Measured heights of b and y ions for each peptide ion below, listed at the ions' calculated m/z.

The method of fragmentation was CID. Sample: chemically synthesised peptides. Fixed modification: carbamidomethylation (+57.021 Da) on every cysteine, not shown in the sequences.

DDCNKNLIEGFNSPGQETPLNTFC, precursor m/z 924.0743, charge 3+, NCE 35
317.1185 -- 37 (b_5(2+))
326.1169 -- 160 (y_2)
374.1400 -- 67 (b_6(2+))
391.0918 -- 44 (b_3)
427.1646 -- 78 (y_3)
487.2240 -- 117 (b_8(2+))
505.1347 -- 120 (b_4)
541.2075 -- 47 (y_4)
551.7453 -- 76 (b_9(2+))
580.2560 -- 90 (b_10(2+))
633.2297 -- 205 (b_5)
653.7902 -- 184 (b_11(2+))
654.2916 -- 184 (y_5)
710.8117 -- 268 (b_12(2+))
747.2726 -- 308 (b_6)
751.3444 -- 469 (y_6)
754.3278 -- 529 (b_13(2+))
831.3649 -- 376 (b_15(2+))
852.3920 -- 383 (y_7)
860.3567 -- 523 (b_7)
895.3941 -- 999 (b_16(2+))
959.9154 -- 294 (b_17(2+))
973.4407 -- 614 (b_8)
981.4346 -- 194 (y_8)
1010.4393 -- 668 (b_18(2+))
1058.9657 -- 179 (b_19(2+))
1102.4834 -- 929 (b_9)
1109.4932 -- 174 (y_9)
1115.5077 -- 388 (b_20(2+))
1133.5441 -- 218 (y_20(2+))
1159.5048 -- 135 (b_10)
1166.5146 -- 351 (y_10)
1172.5292 -- 626 (b_21(2+))
1190.5656 -- 174 (y_21(2+))
1223.0530 -- 459 (b_22(2+))
1263.5674 -- 387 (y_11)
1270.5808 -- 92 (y_22(2+))
1296.5872 -- 837 (b_23(2+))
1306.5732 -- 770 (b_11)
1350.5995 -- 169 (y_12)
1420.6162 -- 60 (b_12)
1464.6423 -- 98 (y_13)
1507.6482 -- 73 (b_13)
1604.7009 -- 48 (b_14)
1661.7224 -- 7 (b_15)
1668.7323 -- 59 (y_15)
1797.7748 -- 26 (y_16)

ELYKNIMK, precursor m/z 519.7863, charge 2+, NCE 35
147.1128 -- 88 (y_1)
243.1339 -- 256 (b_2)
278.1533 -- 222 (y_2)
381.2133 -- 14 (b_6(2+))
391.2374 -- 83 (y_3)
398.7229 -- 442 (y_6(2+))
406.1973 -- 35 (b_3)
455.2650 -- 666 (y_7(2+))
505.2803 -- 449 (y_4)
534.2922 -- 13 (b_4)
633.3752 -- 362 (y_5)
648.3351 -- 36 (b_5)
761.4192 -- 201 (b_6)
796.4386 -- 999 (y_6)
892.4597 -- 410 (b_7)
909.5226 -- 25 (y_7)

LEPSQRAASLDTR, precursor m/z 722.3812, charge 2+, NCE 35
243.1339 -- 4 (b_2)
276.1666 -- 623 (y_2)
340.1867 -- 1 (b_3)
356.1928 -- 3 (b_6(2+))
367.1956 -- 1 (y_7(2+))
391.1936 -- 7 (y_3)
427.2187 -- 5 (b_4)
427.2299 -- 5 (b_8(2+))
445.2462 -- 4 (y_8(2+))
470.7460 -- 1 (b_9(2+))
504.2776 -- 4 (y_4)
509.2754 -- 4 (y_9(2+))
527.2880 -- 1 (b_10(2+))
555.2773 -- 2 (b_5)
584.8015 -- 14 (b_11(2+))
591.3097 -- 18 (y_5)
601.3178 -- 566 (y_11(2+))
635.3253 -- 3 (b_12(2+))
662.3468 -- 15 (y_6)
665.8391 -- 8 (y_12(2+))
711.3784 -- 14 (b_6)
733.3839 -- 25 (y_7)
782.4155 -- 6 (b_7)
853.4526 -- 7 (b_8)
889.4850 -- 2 (y_8)
940.4847 -- 5 (b_9)
1017.5436 -- 1 (y_9)
1053.5687 -- 13 (b_10)
1104.5756 -- 1 (y_10)
1168.5957 -- 999 (b_11)
1201.6284 -- 2 (y_11)
1269.6433 -- 9 (b_12)

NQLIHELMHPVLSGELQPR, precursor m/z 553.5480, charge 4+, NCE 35
175.1190 -- 14 (y_1)
243.1088 -- 40 (b_2)
257.1608 -- 82 (y_4(2+))
272.1717 -- 276 (y_2)
303.6715 -- 5 (b_5(2+))
321.6821 -- 5 (y_5(2+))
356.1928 -- 11 (b_3)
368.1928 -- 14 (b_6(2+))
393.7089 -- 31 (y_7(2+))
400.2303 -- 221 (y_3)
405.2097 -- 2 (b_10(3+))
438.2325 -- 74 (b_11(3+))
450.2509 -- 5 (y_8(2+))
455.2432 -- 5 (y_12(3+))
469.2769 -- 7 (b_4)
475.9272 -- 69 (b_12(3+))
490.2551 -- 15 (b_8(2+))
504.9379 -- 66 (b_13(3+))
513.3143 -- 144 (y_4)
523.9451 -- 16 (b_14(3+))
548.3115 -- 2 (y_10(2+))
558.7845 -- 15 (b_9(2+))
566.9592 -- 129 (b_15(3+))
581.6384 -- 23 (y_15(3+))
607.3110 -- 6 (b_10(2+))
616.8409 -- 5 (y_11(2+))
642.3569 -- 160 (y_5)
657.0278 -- 191 (y_17(3+))
679.6910 -- 9 (b_18(3+))
682.3612 -- 11 (y_12(2+))
699.3784 -- 59 (y_6)
713.3872 -- 192 (b_12(2+))
735.3784 -- 5 (b_6)
738.9032 -- 5 (y_13(2+))
756.9032 -- 189 (b_13(2+))
785.4139 -- 181 (b_14(2+))
786.4105 -- 76 (y_7)
848.4625 -- 2 (b_7)
849.9352 -- 999 (b_15(2+))
899.4945 -- 23 (y_8)
970.5065 -- 4 (b_17(2+))
979.5030 -- 5 (b_8)
998.5629 -- 1 (y_9)
1049.0673 -- 1 (y_18(2+))
1116.5619 -- 11 (b_9)

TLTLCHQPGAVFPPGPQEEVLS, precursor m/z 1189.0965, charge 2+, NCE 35
447.2449 -- 2 (y_4)
589.3014 -- 1 (b_5)
663.3372 -- 1 (b_12(2+))
704.3461 -- 2 (y_6)
726.3604 -- 5 (b_6)
760.3900 -- 2 (b_14(2+))
801.3989 -- 15 (y_7)
837.4271 -- 4 (b_16(2+))
854.4189 -- 74 (b_7)
858.4203 -- 7 (y_8)
894.9494 -- 1 (y_17(2+))
901.4564 -- 2 (b_17(2+))
955.4731 -- 54 (y_9)
965.9777 -- 14 (b_18(2+))
974.9647 -- 9 (y_18(2+))
1008.4931 -- 12 (b_9)
1030.4989 -- 29 (b_19(2+))
1031.5067 -- 9 (y_19(2+))
1052.5259 -- 942 (y_10)
1080.0331 -- 168 (b_20(2+))
1082.0306 -- 14 (y_20(2+))
1136.5752 -- 279 (b_21(2+))
1138.5726 -- 1 (y_21(2+))
1178.5986 -- 142 (b_11)
1199.5942 -- 108 (y_11)
1298.6627 -- 25 (y_12)
1325.6671 -- 999 (b_12)
1369.6998 -- 8 (y_13)
1422.7198 -- 42 (b_13)
1426.7213 -- 1 (y_14)
1519.7726 -- 4 (b_14)
1523.7740 -- 50 (y_15)
1576.7941 -- 24 (b_15)
1651.8326 -- 4 (y_16)
1673.8468 -- 2 (b_16)
1788.8915 -- 2 (y_17)
1801.9054 -- 8 (b_17)
1930.9480 -- 3 (b_18)
1948.9221 -- 2 (y_18)

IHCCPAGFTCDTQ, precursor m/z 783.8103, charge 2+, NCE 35
248.1241 -- 38 (y_2)
251.1503 -- 21 (b_2)
363.1510 -- 33 (y_3)
411.1809 -- 40 (b_3)
472.1993 -- 4 (b_8(2+))
523.1817 -- 119 (y_4)
571.2115 -- 227 (b_4)
602.7385 -- 15 (b_10(2+))
624.2294 -- 508 (y_5)
660.2520 -- 68 (b_11(2+))
668.2643 -- 23 (b_5)
710.7758 -- 531 (b_12(2+))
727.2683 -- 15 (y_12(2+))
739.3015 -- 465 (b_6)
771.2978 -- 85 (y_6)
796.3229 -- 104 (b_7)
828.3193 -- 270 (y_7)
899.3564 -- 33 (y_8)
943.3913 -- 999 (b_8)
996.4091 -- 276 (y_9)
1044.4390 -- 299 (b_9)
1156.4398 -- 35 (y_10)
1204.4696 -- 163 (b_10)
1316.4705 -- 30 (y_11)
1319.4966 -- 193 (b_11)
1420.5443 -- 151 (b_12)
1453.5293 -- 7 (y_12)

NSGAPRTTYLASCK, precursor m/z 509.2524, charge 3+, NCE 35
147.1128 -- 3 (y_1)
197.5914 -- 2 (y_3(2+))
202.0822 -- 102 (b_2)
233.1099 -- 6 (y_4(2+))
259.1037 -- 43 (b_3)
289.6520 -- 26 (y_5(2+))
292.1510 -- 1 (b_6(2+))
307.1435 -- 8 (y_2)
330.1408 -- 106 (b_4)
371.1836 -- 21 (y_6(2+))
393.1987 -- 19 (b_8(2+))
394.1755 -- 41 (y_3)
421.7075 -- 4 (y_7(2+))
427.1936 -- 8 (b_5)
465.2126 -- 171 (y_4)
472.2313 -- 21 (y_8(2+))
474.7303 -- 69 (b_9(2+))
531.2723 -- 40 (b_10(2+))
550.2819 -- 11 (y_9(2+))
566.7909 -- 28 (b_11(2+))
578.2966 -- 52 (y_5)
583.2947 -- 4 (b_6)
598.8082 -- 418 (y_10(2+))
610.3069 -- 7 (b_12(2+))
634.3268 -- 91 (y_11(2+))
662.8375 -- 999 (y_12(2+))
684.3423 -- 7 (b_7)
690.3223 -- 10 (b_13(2+))
706.3536 -- 117 (y_13(2+))
741.3600 -- 27 (y_6)
785.3900 -- 7 (b_8)
842.4077 -- 6 (y_7)
943.4553 -- 1 (y_8)
948.4534 -- 7 (b_9)
1061.5375 -- 1 (b_10)
1196.6093 -- 1 (y_10)

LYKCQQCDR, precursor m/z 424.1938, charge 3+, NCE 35
145.5766 -- 5 (y_2(2+))
175.1190 -- 73 (y_1)
203.1284 -- 4 (b_3(2+))
225.5919 -- 5 (y_3(2+))
277.1547 -- 102 (b_2)
283.1438 -- 8 (b_4(2+))
289.6212 -- 23 (y_4(2+))
290.1459 -- 28 (y_2)
347.1731 -- 66 (b_5(2+))
353.6505 -- 42 (y_5(2+))
405.2496 -- 286 (b_3)
433.6658 -- 41 (y_6(2+))
450.1765 -- 113 (y_3)
491.2177 -- 60 (b_7(2+))
497.7133 -- 999 (y_7(2+))
548.7311 -- 112 (b_8(2+))
565.2803 -- 35 (b_4)
578.2351 -- 75 (y_4)
579.2449 -- 746 (y_8(2+))
693.3389 -- 12 (b_5)
706.2937 -- 10 (y_5)
821.3975 -- 6 (b_6)
866.3243 -- 24 (y_6)

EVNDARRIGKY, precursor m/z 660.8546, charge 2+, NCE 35
229.1183 -- 4 (b_2)
310.1761 -- 15 (y_2)
343.1612 -- 4 (b_3)
343.1668 -- 4 (b_6(2+))
367.1976 -- 24 (y_3)
396.7456 -- 21 (y_6(2+))
421.2174 -- 39 (b_7(2+))
432.2641 -- 735 (y_7(2+))
458.1881 -- 7 (b_4)
477.7594 -- 11 (b_8(2+))
480.2816 -- 40 (y_4)
489.7776 -- 41 (y_8(2+))
506.2701 -- 132 (b_9(2+))
529.2253 -- 7 (b_5)
546.7991 -- 34 (y_9(2+))
570.3176 -- 999 (b_10(2+))
596.3333 -- 438 (y_10(2+))
636.3828 -- 65 (y_5)
685.3264 -- 25 (b_6)
792.4839 -- 9 (y_6)
841.4275 -- 13 (b_7)
863.5210 -- 37 (y_7)
954.5115 -- 6 (b_8)
978.5479 -- 7 (y_8)
1011.5330 -- 5 (b_9)
1092.5908 -- 5 (y_9)
1139.6279 -- 8 (b_10)
1191.6593 -- 2 (y_10)

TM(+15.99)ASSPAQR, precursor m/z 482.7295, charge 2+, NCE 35
175.1190 -- 22 (y_1)
249.0903 -- 340 (b_2)
279.6534 -- 5 (y_5(2+))
303.1775 -- 39 (y_2)
320.1275 -- 206 (b_3)
358.6879 -- 4 (y_7(2+))
374.2146 -- 13 (y_3)
407.1595 -- 121 (b_4)
432.2056 -- 114 (y_8(2+))
471.2674 -- 276 (y_4)
494.1915 -- 40 (b_5)
558.2994 -- 188 (y_5)
645.3315 -- 366 (y_6)
716.3686 -- 999 (y_7)
790.3400 -- 10 (b_8)

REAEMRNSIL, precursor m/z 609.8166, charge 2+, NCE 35
245.1860 -- 25 (y_2)
286.1510 -- 77 (b_2)
309.1392 -- 1 (b_5(2+))
332.2180 -- 6 (y_3)
357.1881 -- 114 (b_3)
367.2049 -- 10 (y_6(2+))
387.1898 -- 242 (b_6(2+))
431.7262 -- 10 (y_7(2+))
444.2112 -- 173 (b_7(2+))
446.2609 -- 15 (y_4)
467.2448 -- 4 (y_8(2+))
486.2307 -- 804 (b_4)
487.7273 -- 434 (b_8(2+))
531.7661 -- 6 (y_9(2+))
544.2693 -- 639 (b_9(2+))
602.3621 -- 31 (y_5)
617.2712 -- 91 (b_5)
733.4025 -- 999 (y_6)
773.3723 -- 24 (b_6)
862.4451 -- 43 (y_7)
887.4152 -- 10 (b_7)
933.4822 -- 245 (y_8)
974.4473 -- 8 (b_8)
1062.5248 -- 193 (y_9)
1087.5312 -- 3 (b_9)

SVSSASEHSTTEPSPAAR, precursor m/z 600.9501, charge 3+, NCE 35
175.1190 -- 10 (y_1)
187.1077 -- 41 (b_2)
207.6266 -- 9 (y_4(2+))
246.1561 -- 7 (y_2)
251.1426 -- 7 (y_5(2+))
274.1397 -- 16 (b_3)
299.6690 -- 219 (y_6(2+))
317.1932 -- 9 (y_3)
361.1718 -- 4 (b_4)
364.1903 -- 15 (y_7(2+))
393.1748 -- 1 (b_8(2+))
414.2459 -- 164 (y_4)
414.7141 -- 164 (y_8(2+))
432.2089 -- 9 (b_5)
465.2380 -- 11 (y_9(2+))
487.2147 -- 31 (b_10(2+))
501.2780 -- 40 (y_5)
508.7540 -- 22 (y_10(2+))
537.7385 -- 16 (b_11(2+))
577.2834 -- 27 (y_11(2+))
598.3307 -- 11 (y_6)
602.2598 -- 1 (b_12(2+))
641.8047 -- 18 (y_12(2+))
648.2835 -- 2 (b_7)
650.7862 -- 32 (b_13(2+))
685.3207 -- 130 (y_13(2+))
694.3022 -- 46 (b_14(2+))
720.8393 -- 49 (y_14(2+))
727.3734 -- 54 (y_7)
764.3553 -- 78 (y_15(2+))
778.3472 -- 3 (b_16(2+))
785.3424 -- 6 (b_8)
807.8713 -- 999 (y_16(2+))
813.8657 -- 7 (b_17(2+))
828.4210 -- 37 (y_8)
857.4056 -- 1 (y_17(2+))
872.3745 -- 4 (b_9)
929.4687 -- 1 (y_9)
973.4221 -- 42 (b_10)
1074.4698 -- 28 (b_11)
1153.5596 -- 1 (y_11)
1203.5125 -- 109 (b_12)
1369.6343 -- 1 (y_13)
1387.5972 -- 1 (b_14)

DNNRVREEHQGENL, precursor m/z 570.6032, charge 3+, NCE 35
230.0771 -- 12 (b_2)
246.1448 -- 113 (y_2)
344.1201 -- 1 (b_3)
349.1668 -- 3 (y_6(2+))
375.1874 -- 8 (y_3)
378.1990 -- 34 (b_6(2+))
432.2089 -- 27 (y_4)
442.7203 -- 105 (b_7(2+))
478.2094 -- 4 (y_8(2+))
500.2212 -- 9 (b_4)
507.2416 -- 200 (b_8(2+))
560.2675 -- 180 (y_5)
575.7711 -- 312 (b_9(2+))
599.2896 -- 10 (b_5)
605.7942 -- 11 (y_10(2+))
639.8004 -- 692 (b_10(2+))
668.3110 -- 258 (b_11(2+))
683.8447 -- 2 (y_11(2+))
697.3264 -- 21 (y_6)
732.8323 -- 999 (b_12(2+))
740.8662 -- 3 (y_12(2+))
755.3907 -- 4 (b_6)
826.3690 -- 18 (y_7)
884.4333 -- 9 (b_7)
955.4116 -- 6 (y_8)
1013.4759 -- 13 (b_8)
1150.5348 -- 1 (b_9)

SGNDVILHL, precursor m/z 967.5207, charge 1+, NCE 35
269.1608 -- 10 (y_2)
374.1306 -- 46 (b_4)
382.2449 -- 183 (y_3)
473.1991 -- 50 (b_5)
495.3289 -- 109 (y_4)
586.2831 -- 109 (b_6)
594.3973 -- 88 (y_5)
699.3672 -- 148 (b_7)
709.4243 -- 31 (y_6)
823.4672 -- 23 (y_7)
836.4261 -- 999 (b_8)
880.4887 -- 7 (y_8)